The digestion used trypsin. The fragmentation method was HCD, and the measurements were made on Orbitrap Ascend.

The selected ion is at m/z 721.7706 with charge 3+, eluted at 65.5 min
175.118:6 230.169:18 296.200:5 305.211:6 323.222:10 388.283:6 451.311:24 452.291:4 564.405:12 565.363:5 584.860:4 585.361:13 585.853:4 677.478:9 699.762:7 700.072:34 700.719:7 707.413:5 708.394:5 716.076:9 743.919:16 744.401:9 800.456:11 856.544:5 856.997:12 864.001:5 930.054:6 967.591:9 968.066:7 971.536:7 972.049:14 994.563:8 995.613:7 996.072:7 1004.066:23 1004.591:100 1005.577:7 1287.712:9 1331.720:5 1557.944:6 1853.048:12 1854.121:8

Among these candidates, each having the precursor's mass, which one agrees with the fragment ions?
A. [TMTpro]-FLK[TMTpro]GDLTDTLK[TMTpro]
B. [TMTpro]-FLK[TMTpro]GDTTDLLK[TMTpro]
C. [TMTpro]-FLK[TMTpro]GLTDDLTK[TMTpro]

B; [TMTpro]-FLK[TMTpro]GDTTDLLK[TMTpro]. Tally of matched b and y ions: 6 for A, 8 for B and 3 for C.

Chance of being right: 0.99
Peaks accounted for: cleaved tag (305.21), y1 (451.31), b1 (452.29), y2 (564.41), b2 (565.36), b5²⁺ (585.36), y3 (677.48), b8²⁺ (743.92), b9²⁺ (800.46), b10²⁺ (857.00)